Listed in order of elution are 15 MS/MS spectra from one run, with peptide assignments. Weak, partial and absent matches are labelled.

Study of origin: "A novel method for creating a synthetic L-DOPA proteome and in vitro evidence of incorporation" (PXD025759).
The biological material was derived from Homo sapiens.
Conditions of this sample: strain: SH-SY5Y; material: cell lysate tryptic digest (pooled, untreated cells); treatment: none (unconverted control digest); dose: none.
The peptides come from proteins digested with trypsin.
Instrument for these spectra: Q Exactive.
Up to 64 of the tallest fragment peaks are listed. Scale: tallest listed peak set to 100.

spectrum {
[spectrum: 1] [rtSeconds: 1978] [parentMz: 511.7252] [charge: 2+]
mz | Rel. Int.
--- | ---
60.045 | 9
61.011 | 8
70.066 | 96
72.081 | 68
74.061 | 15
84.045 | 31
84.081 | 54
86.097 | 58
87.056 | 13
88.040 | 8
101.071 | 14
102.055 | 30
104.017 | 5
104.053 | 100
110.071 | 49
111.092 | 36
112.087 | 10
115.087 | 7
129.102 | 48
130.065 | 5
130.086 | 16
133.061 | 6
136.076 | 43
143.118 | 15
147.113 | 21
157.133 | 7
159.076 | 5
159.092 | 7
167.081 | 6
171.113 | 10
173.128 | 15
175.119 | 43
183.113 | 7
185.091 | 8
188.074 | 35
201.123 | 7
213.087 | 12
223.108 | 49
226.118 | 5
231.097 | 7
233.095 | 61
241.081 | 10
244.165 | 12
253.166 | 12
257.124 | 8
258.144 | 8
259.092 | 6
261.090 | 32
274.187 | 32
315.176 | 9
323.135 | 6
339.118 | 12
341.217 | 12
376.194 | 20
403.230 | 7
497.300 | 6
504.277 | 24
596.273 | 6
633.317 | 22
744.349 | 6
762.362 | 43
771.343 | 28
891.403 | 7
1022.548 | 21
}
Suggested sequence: MEEETEVR [0.99]
Mods: none
What each peak is: Imm-V at 72.081, Imm-T at 74.061, Imm-E-H2O at 84.045, Imm-E at 102.055, Imm-M at 104.053, Imm-R-NH3 at 112.087, y1 at 175.119, a2 at 233.095, b2 at 261.090, y2 at 274.187, y3 at 403.230, y4 at 504.277, y5 at 633.317, y6-H2O at 744.349, y6 at 762.362, y7 at 891.403

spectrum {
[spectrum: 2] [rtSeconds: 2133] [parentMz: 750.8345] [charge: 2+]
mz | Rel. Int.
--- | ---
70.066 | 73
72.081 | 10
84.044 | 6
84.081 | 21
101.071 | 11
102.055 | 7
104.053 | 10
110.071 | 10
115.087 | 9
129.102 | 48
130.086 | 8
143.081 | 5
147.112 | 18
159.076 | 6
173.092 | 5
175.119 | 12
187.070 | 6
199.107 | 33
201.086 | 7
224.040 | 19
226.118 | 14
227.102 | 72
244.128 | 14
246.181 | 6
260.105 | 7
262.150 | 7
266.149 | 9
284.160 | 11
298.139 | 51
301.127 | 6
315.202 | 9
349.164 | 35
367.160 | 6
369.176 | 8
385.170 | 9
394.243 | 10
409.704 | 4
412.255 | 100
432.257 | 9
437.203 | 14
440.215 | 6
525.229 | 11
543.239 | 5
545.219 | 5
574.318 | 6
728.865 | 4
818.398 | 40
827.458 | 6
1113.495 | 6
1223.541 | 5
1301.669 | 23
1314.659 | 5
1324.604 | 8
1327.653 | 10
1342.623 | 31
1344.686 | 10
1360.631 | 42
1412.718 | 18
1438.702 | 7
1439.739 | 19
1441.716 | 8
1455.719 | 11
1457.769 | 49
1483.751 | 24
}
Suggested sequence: MQQHEQALADC(+71.04)R [0.90]
Mods: propionamide on C11
What each peak is: Imm-E-H2O at 84.044, Imm-Q at 101.071, Imm-E at 102.055, Imm-M at 104.053, Imm-H at 110.071, y1 at 175.119, b2 at 260.105, y2 at 349.164, b4 at 525.229, y9 at 1113.495, y10-H2O at 1223.541

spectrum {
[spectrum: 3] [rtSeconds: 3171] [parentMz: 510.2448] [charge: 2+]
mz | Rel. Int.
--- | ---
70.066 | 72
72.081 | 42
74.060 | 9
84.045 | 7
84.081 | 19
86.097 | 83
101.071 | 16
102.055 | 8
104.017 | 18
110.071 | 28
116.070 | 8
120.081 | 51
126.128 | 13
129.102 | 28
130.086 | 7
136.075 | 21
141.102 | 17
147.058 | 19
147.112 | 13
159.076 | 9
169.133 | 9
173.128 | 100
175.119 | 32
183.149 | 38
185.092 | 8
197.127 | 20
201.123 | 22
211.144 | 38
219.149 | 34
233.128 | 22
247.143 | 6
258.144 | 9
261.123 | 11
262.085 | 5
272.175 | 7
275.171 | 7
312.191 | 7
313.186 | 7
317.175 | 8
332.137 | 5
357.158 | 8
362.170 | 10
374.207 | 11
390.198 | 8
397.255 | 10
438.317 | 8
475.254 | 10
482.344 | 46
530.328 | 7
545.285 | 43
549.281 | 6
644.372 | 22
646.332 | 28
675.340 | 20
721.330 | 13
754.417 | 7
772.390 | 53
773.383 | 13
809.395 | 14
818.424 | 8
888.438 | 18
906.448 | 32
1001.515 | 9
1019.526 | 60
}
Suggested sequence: DAC(+71.04)ELIER [0.85]; or another sequence or form [0.15]
Mods: propionamide on C3
What each peak is: Imm-E-H2O at 84.045, Imm-L/I at 86.097, Imm-E at 102.055, a2 at 159.076, y1 at 175.119, y4 at 530.328

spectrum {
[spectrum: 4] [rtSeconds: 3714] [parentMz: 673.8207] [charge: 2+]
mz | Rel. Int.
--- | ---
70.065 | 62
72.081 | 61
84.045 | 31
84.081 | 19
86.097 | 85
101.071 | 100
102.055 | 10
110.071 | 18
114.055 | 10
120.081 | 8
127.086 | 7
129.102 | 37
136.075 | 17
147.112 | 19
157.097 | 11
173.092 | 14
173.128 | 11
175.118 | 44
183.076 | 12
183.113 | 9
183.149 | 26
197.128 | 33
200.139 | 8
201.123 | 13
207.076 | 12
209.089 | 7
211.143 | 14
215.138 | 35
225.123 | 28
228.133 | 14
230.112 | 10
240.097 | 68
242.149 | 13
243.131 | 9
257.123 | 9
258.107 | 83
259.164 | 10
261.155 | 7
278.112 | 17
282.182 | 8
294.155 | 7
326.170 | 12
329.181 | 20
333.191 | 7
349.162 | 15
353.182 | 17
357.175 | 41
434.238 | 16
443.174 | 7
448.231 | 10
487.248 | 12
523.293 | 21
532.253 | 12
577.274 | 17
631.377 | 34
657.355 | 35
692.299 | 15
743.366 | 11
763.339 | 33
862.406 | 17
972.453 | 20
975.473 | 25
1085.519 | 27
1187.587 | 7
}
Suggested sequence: (+42.01)-ASGVQVADEVC(+71.04)R [0.99]
Mods: acetylation on the N-terminus and propionamide on C11
What each peak is: Imm-V at 72.081, Imm-E-H2O at 84.045, Imm-Q at 101.071, Imm-E at 102.055, b1 at 114.055, a2 at 173.092, y1 at 175.118, b2-H2O at 183.076, a3 at 230.112, b3-H2O at 240.097, b3 at 258.107, a4 at 329.181, y2 at 349.162, b4 at 357.175, y3 at 448.231, y4 at 577.274, y5 at 692.299, y6 at 763.339, y7 at 862.406, y8-H2O at 972.453

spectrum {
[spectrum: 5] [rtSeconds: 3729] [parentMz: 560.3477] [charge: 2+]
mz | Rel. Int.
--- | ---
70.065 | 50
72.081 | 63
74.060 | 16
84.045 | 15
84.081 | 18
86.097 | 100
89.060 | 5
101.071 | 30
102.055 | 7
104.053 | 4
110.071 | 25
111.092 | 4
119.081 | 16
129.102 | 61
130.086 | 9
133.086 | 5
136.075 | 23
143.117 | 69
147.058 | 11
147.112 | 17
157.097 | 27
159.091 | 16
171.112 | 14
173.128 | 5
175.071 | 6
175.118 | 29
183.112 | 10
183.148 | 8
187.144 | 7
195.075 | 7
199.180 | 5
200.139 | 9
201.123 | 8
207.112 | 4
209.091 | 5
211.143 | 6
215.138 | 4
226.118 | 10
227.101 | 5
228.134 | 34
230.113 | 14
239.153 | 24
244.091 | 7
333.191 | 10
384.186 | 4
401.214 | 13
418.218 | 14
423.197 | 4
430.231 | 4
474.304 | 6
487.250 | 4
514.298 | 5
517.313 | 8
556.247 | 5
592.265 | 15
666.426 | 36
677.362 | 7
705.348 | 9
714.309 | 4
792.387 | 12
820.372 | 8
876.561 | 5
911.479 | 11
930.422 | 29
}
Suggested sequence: TQAHLLVLPK [0.60]; or another sequence or form [0.40]
What each peak is: Imm-P at 70.065, Imm-V at 72.081, a1 at 74.060, Imm-Q-NH3 at 84.045, Imm-K-NH3 at 84.081, Imm-L/I at 86.097, Imm-Q at 101.071, Imm-H at 110.071, y1-H2O at 129.102, y1-NH3 at 130.086, y1 at 147.112, b2 at 230.113
Looks chimeric with: GVAVDYLPER, charge 2, m/z 559.80; its peaks: b2 at 157.097, y1 at 175.118, b3 at 228.134, y3 at 401.214, y4 at 514.298, y5 at 677.362, y6 at 792.387

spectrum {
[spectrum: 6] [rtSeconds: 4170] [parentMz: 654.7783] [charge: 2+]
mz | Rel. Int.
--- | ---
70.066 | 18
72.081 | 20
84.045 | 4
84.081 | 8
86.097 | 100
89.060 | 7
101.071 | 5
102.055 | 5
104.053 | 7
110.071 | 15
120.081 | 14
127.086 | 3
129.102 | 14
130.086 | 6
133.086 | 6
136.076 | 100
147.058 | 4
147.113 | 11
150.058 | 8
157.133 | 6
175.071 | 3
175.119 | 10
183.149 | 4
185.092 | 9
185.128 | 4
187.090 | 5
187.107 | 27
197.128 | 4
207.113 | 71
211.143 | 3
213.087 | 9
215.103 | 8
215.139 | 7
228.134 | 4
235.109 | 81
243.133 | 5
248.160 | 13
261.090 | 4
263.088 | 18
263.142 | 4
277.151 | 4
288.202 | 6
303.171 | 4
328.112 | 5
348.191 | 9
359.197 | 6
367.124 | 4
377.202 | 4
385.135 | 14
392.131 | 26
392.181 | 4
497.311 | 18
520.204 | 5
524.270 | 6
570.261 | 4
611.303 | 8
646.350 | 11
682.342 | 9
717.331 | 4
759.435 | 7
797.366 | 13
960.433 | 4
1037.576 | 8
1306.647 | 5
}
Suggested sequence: DVDDFFEHER [0.90]
Mods: none
What each peak is: Imm-V at 72.081, Imm-E-H2O at 84.045, Imm-E at 102.055, Imm-H at 110.071, Imm-F at 120.081, y1 at 175.119, a2 at 187.107, b2 at 215.103, y4 at 570.261, y5 at 717.331
Looks chimeric with: YALYDASFETK, charge 2, m/z 654.31; its peaks: y1 at 147.113, b2 at 235.109, y2 at 248.160, b3 at 348.191, y3 at 377.202, y4 at 524.270, y5 at 611.303, y6 at 682.342, y7 at 797.366, y8 at 960.433

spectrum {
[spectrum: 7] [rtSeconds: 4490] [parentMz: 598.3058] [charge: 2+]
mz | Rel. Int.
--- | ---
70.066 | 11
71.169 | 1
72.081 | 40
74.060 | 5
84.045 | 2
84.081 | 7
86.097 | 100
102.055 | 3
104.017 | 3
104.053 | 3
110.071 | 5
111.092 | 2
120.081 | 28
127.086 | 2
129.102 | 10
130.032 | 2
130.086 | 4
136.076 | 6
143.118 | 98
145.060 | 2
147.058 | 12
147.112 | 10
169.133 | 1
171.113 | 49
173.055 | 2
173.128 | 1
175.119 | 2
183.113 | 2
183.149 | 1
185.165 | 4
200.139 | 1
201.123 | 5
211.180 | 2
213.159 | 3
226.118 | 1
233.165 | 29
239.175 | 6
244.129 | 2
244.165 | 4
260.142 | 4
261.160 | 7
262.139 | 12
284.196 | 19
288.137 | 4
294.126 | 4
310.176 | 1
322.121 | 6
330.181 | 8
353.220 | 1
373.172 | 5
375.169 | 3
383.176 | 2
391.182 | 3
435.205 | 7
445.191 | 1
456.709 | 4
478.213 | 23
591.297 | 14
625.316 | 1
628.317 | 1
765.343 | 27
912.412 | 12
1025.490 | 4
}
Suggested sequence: AVLFC(+71.04)LSEDK [0.99]
Mods: propionamide on C5
What each peak is: Imm-V at 72.081, Imm-E-H2O at 84.045, Imm-K-NH3 at 84.081, Imm-L/I at 86.097, Imm-E at 102.055, Imm-F at 120.081, y1-H2O at 129.102, y1-NH3 at 130.086, a2 at 143.118, y1 at 147.112, b2 at 171.113, LS-CO internal at 173.128, LS-H2O internal at 183.113, VL-CO internal at 185.165, LS internal at 201.123, VL internal at 213.159, LF-CO internal at 233.165, y2-H2O at 244.129, C(+71.04)L-CO internal at 260.142, LF internal at 261.160, y2 at 262.139, b3 at 284.196, C(+71.04)L internal at 288.137, FC(+71.04)-CO internal at 294.126, FC(+71.04) internal at 322.121, y3-H2O at 373.172, C(+71.04)LS internal at 375.169, y6(2+) at 383.176, y3 at 391.182, LFC(+71.04) internal at 435.205, LSED internal at 445.191, y7(2+) at 456.709, y4 at 478.213, y5 at 591.297, y6 at 765.343, y7 at 912.412, y8 at 1025.490

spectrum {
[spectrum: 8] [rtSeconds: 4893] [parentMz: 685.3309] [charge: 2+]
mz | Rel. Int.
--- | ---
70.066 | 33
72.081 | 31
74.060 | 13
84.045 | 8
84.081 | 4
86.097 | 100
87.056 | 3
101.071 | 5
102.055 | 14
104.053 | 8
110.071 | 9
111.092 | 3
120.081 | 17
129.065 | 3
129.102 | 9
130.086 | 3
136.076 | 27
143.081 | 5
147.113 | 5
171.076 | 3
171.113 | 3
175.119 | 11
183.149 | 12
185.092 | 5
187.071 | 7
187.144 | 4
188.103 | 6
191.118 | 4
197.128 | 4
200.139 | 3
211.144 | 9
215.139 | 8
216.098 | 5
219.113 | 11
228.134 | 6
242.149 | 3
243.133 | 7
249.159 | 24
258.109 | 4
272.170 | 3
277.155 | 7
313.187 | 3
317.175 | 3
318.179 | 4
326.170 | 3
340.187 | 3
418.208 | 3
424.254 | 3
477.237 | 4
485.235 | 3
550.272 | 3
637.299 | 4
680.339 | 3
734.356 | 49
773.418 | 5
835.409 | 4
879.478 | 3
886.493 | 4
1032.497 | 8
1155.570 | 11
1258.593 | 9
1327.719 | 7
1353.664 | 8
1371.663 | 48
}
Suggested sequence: NTPLC(+71.04)DSFVFR [0.60]; or another sequence or form [0.40]
What each peak is: Imm-P at 70.066, Imm-V at 72.081, Imm-T at 74.060, Imm-L/I at 86.097, a1 at 87.056, Imm-F at 120.081, y1 at 175.119, a2 at 188.103, b2 at 216.098

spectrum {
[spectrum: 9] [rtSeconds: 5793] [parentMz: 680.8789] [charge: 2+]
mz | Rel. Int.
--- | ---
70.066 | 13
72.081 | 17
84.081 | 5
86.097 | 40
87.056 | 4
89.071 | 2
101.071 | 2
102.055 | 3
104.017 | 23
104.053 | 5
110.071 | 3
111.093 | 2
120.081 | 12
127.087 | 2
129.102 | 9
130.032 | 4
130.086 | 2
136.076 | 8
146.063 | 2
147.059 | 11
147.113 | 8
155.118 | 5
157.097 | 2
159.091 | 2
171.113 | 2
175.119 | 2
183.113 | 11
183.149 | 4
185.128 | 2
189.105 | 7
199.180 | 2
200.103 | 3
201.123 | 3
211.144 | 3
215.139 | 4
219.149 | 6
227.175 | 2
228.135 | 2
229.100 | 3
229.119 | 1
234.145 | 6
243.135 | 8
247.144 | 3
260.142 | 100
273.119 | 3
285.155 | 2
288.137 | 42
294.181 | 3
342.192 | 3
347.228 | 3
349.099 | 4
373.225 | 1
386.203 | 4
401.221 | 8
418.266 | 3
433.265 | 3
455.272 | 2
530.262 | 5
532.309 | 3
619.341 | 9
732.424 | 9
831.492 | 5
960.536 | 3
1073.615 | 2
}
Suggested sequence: C(+71.04)IIEVLSNALSK [0.99]
Mods: propionamide on C1
What each peak is: Imm-V at 72.081, Imm-K-NH3 at 84.081, Imm-L/I at 86.097, Imm-N at 87.056, Imm-E at 102.055, y1-H2O at 129.102, y1-NH3 at 130.086, a1 at 147.059, y1 at 147.113, LS-H2O internal at 183.113, AL internal at 185.128, II-CO internal at 199.180, LS internal at 201.123, IE-CO internal at 215.139, II internal at 227.175, EV internal at 229.119, y2 at 234.145, IE internal at 243.135, a2 at 260.142, SNA internal at 273.119, b2 at 288.137, y3 at 347.228, a3 at 373.225, LSNA internal at 386.203, b3 at 401.221, y4 at 418.266, b4 at 530.262, y5 at 532.309, y6 at 619.341, y7 at 732.424, y8 at 831.492, y9 at 960.536, y10 at 1073.615

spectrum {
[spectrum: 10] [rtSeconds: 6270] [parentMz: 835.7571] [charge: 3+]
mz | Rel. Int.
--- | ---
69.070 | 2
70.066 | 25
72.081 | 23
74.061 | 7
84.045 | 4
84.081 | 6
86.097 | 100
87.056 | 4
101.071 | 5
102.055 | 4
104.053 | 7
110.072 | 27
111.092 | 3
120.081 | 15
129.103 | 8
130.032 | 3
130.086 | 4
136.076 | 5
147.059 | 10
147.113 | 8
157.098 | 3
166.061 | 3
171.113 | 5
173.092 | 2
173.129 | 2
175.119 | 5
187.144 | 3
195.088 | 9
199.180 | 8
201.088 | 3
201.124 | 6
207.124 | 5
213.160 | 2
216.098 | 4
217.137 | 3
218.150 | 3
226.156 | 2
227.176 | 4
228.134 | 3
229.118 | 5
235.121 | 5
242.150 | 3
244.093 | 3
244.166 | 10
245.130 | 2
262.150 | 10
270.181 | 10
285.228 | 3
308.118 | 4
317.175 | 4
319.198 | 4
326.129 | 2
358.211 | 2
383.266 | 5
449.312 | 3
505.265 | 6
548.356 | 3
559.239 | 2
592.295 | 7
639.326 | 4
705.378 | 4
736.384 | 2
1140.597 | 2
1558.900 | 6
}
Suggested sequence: HGMSLLPGLPHPYSDLADVFNPK [0.90]
Mods: none
What each peak is: Imm-P at 70.066, Imm-V at 72.081, y1(2+) at 74.061, Imm-K-NH3 at 84.081, Imm-L/I at 86.097, Imm-N at 87.056, Imm-M at 104.053, Imm-H at 110.072, Imm-F at 120.081, y1-H2O at 129.103, y1-NH3 at 130.086, Imm-Y at 136.076, y1 at 147.113, GL internal at 171.113, SL-CO internal at 173.129, b2 at 195.088, LL-CO internal at 199.180, SL internal at 201.124, PH-CO internal at 207.124, y2-H2O at 226.156, LL internal at 227.176, DL internal at 229.118, PH internal at 235.121, y2 at 244.166, b3-H2O at 308.118, b3 at 326.129, y3 at 358.211, b6 at 639.326, b7 at 736.384, b11 at 1140.597
Looks chimeric with: AEGSDVANAVLDGADC(+71.04)IMLSGETAK, charge 3, m/z 836.73; its peaks: b2 at 201.088, y2 at 218.150, y3 at 319.198, y5 at 505.265, b6 at 559.239, y6 at 592.295, y7 at 705.378

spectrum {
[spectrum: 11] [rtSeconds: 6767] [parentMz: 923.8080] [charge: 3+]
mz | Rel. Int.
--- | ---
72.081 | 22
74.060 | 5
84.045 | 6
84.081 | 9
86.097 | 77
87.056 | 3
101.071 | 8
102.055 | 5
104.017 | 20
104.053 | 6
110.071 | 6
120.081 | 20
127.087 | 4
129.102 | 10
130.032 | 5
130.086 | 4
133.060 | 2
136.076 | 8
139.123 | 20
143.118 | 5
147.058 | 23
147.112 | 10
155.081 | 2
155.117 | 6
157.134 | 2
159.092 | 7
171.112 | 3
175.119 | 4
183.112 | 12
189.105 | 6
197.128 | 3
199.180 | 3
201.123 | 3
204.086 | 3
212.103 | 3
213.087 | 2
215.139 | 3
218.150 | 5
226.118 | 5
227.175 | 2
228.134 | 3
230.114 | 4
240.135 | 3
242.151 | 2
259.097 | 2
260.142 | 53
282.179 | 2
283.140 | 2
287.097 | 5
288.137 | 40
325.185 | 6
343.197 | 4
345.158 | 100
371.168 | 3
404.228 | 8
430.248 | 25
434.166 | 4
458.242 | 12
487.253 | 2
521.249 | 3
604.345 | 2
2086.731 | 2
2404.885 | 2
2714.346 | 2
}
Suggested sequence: C(+71.04)LGIPNTAHFANVTQIEDAVSLWAK [0.90]
Mods: propionamide on C1
What each peak is: Imm-V at 72.081, y1(2+) at 74.060, Imm-E-H2O at 84.045, Imm-K-NH3 at 84.081, Imm-L/I at 86.097, Imm-N at 87.056, Imm-Q at 101.071, Imm-E at 102.055, Imm-H at 110.071, Imm-F at 120.081, y1-H2O at 129.102, y1-NH3 at 130.086, LG-CO internal at 143.118, a1 at 147.058, y1 at 147.112, Imm-W at 159.092, LG internal at 171.112, y2-NH3 at 201.123, PN internal at 212.103, y2 at 218.150, TQ internal at 230.114, QI internal at 242.151, a2 at 260.142, b2 at 288.137, IPN internal at 325.185, TQI internal at 343.197, b3 at 345.158, y3 at 404.228, a4 at 430.248, b4 at 458.242, PNTAH internal at 521.249, y5 at 604.345

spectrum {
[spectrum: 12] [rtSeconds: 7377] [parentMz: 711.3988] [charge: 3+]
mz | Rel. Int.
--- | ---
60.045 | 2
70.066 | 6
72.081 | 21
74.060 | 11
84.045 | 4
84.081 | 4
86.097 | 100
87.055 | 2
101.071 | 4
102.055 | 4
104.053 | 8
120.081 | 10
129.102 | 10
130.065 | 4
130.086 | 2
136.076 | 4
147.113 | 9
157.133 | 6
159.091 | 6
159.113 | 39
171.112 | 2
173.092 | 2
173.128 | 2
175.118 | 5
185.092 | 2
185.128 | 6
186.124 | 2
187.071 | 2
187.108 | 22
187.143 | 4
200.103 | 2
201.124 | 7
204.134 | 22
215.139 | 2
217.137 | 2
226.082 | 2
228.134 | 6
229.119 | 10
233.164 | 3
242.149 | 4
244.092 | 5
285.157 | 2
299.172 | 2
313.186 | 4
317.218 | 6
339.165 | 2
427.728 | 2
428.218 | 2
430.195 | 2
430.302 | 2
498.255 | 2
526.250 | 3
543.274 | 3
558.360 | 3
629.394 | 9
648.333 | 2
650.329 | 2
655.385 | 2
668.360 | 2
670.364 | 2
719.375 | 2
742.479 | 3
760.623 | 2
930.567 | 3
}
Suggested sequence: SVENLATATTTLTSLAQLLGK [0.99]
Mods: none
What each peak is: a1 at 60.045, Imm-V at 72.081, y1(2+) at 74.060, Imm-E-H2O at 84.045, Imm-K-NH3 at 84.081, Imm-L/I at 86.097, Imm-N at 87.055, Imm-Q at 101.071, Imm-E at 102.055, y1-H2O at 129.102, y1-NH3 at 130.086, y1 at 147.113, LA-CO internal at 157.133, y3(2+) at 159.113, LG internal at 171.112, AT internal at 173.092, SL-CO internal at 173.128, LA internal at 185.128, y2-H2O at 186.124, b2 at 187.108, TL-CO internal at 187.143, AQ internal at 200.103, SL internal at 201.124, y2 at 204.134, TL internal at 215.139, EN-H2O internal at 226.082, NL internal at 228.134, VE internal at 229.119, QL internal at 242.149, EN internal at 244.092, NLA internal at 299.172, LAQ internal at 313.186, y3 at 317.218, b4 at 430.195, y4 at 430.302, b5-NH3 at 526.250, b5 at 543.274, y5 at 558.360, y6 at 629.394, y7 at 742.479, y9 at 930.567

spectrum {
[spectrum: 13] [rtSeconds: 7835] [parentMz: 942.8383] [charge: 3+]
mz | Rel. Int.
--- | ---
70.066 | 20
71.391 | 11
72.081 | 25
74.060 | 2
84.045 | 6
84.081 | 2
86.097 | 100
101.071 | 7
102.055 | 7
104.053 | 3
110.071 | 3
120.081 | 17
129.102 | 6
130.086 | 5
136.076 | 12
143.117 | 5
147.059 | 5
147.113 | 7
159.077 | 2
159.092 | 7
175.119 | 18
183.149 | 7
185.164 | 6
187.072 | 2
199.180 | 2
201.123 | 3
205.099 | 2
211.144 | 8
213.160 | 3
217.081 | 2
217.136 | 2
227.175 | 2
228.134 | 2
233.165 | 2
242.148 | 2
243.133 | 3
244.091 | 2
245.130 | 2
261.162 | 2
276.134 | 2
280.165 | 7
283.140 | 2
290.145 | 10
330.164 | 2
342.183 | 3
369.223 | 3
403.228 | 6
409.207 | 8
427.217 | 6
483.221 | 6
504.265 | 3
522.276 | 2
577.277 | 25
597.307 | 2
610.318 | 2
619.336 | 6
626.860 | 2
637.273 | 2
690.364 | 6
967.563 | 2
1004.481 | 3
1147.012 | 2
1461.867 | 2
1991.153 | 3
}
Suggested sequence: GEGTGVLGSLSLPLSELLVADQLC(+71.04)LDR [0.90]
Mods: propionamide on C24
What each peak is: Imm-P at 70.066, Imm-V at 72.081, Imm-T at 74.060, Imm-E-H2O at 84.045, Imm-L/I at 86.097, Imm-Q at 101.071, Imm-E at 102.055, a2 at 159.077, y1 at 175.119, LP-CO internal at 183.149, VL-CO internal at 185.164, b2 at 187.072, LL-CO internal at 199.180, SL internal at 201.123, LP internal at 211.144, VL internal at 213.160, SE internal at 217.081, LL internal at 227.175, QL internal at 242.148, EL internal at 243.133, b3 at 244.091, y2 at 290.145, LSE internal at 330.164, y3 at 403.228, PLSE internal at 427.217, b6-H2O at 483.221, y4 at 577.277, y5 at 690.364, y8 at 1004.481

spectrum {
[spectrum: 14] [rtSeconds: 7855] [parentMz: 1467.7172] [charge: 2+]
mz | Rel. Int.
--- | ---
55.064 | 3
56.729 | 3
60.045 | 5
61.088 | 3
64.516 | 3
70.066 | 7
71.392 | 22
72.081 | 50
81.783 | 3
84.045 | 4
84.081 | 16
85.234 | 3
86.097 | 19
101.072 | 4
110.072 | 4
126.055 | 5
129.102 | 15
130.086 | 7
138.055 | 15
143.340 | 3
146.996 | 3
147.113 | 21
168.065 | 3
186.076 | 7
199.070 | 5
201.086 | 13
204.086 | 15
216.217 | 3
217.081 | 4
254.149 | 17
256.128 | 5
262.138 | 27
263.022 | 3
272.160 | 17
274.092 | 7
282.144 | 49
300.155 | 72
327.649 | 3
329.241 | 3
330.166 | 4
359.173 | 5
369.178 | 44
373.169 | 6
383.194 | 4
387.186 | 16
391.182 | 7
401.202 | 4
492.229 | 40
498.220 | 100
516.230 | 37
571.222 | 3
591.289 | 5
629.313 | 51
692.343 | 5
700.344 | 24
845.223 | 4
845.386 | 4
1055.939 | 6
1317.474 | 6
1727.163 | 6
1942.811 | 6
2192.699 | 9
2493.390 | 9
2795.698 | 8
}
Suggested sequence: (+42.01)-ASVSELAC(+71.04)IYSALILHDDEVTVTEDK [0.90]
Mods: acetylation on the N-terminus and propionamide on C8
What each peak is: Imm-S at 60.045, Imm-V at 72.081, Imm-E-H2O at 84.045, Imm-K-NH3 at 84.081, Imm-L/I at 86.097, Imm-H at 110.072, y1-H2O at 129.102, y1-NH3 at 130.086, y1 at 147.113, SE-H2O internal at 199.070, b2 at 201.086, SE internal at 217.081, y2 at 262.138, a3 at 272.160, b3-H2O at 282.144, b3 at 300.155, SEL internal at 330.166, LAC(+71.04) internal at 359.173, b4-H2O at 369.178, y3-H2O at 373.169, b4 at 387.186, y3 at 391.182, SELA internal at 401.202, y4 at 492.229, b5-H2O at 498.220, b5 at 516.230, y5 at 591.289, b6 at 629.313, y6 at 692.343, b7 at 700.344

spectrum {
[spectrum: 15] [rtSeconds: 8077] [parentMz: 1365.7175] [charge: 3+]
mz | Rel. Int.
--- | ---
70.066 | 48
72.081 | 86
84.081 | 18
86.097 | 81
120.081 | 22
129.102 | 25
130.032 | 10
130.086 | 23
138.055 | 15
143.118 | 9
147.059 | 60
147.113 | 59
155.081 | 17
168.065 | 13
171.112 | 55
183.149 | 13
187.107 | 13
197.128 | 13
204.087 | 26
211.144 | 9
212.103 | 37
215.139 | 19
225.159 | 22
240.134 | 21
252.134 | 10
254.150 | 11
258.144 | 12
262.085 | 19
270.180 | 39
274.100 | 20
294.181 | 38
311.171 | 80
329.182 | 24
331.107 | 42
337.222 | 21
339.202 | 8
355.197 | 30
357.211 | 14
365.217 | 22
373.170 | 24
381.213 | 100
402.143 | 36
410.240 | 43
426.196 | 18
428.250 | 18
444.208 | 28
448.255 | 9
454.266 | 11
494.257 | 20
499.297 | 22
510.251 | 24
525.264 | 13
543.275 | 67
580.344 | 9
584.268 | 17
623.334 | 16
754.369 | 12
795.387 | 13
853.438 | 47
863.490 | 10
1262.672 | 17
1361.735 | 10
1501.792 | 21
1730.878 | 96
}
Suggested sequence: VAVSADPNVPNVVVTGLTLVC(+71.04)SSAPGPLELDLTGDLESFK [0.90]
Mods: propionamide on C21
What each peak is: Imm-P at 70.066, Imm-V at 72.081, Imm-K-NH3 at 84.081, Imm-L/I at 86.097, Imm-F at 120.081, y1-H2O at 129.102, y1-NH3 at 130.086, a2 at 143.118, y1 at 147.113, PG internal at 155.081, b2 at 171.112, PL-CO internal at 183.149, VS internal at 187.107, VP internal at 197.128, PL internal at 211.144, PN internal at 212.103, LT internal at 215.139, AVS-H2O internal at 240.134, PGP internal at 252.134, AVS internal at 258.144, C(+71.04)S internal at 262.085, b3 at 270.180, SAD internal at 274.100, y2 at 294.181, PNV internal at 311.171, AVSA internal at 329.182, b4-H2O at 339.202, b4 at 357.211, PGPL internal at 365.217, VSAD internal at 373.170, y3 at 381.213, b5-H2O at 410.240, DPNV internal at 426.196, b5 at 428.250, PGPLE internal at 494.257, y4 at 510.251, b6-H2O at 525.264, b6 at 543.275, y5 at 623.334, b8 at 754.369, y7 at 795.387, b9 at 853.438, b13 at 1262.672, b14 at 1361.735, b16-H2O at 1501.792, y16 at 1730.878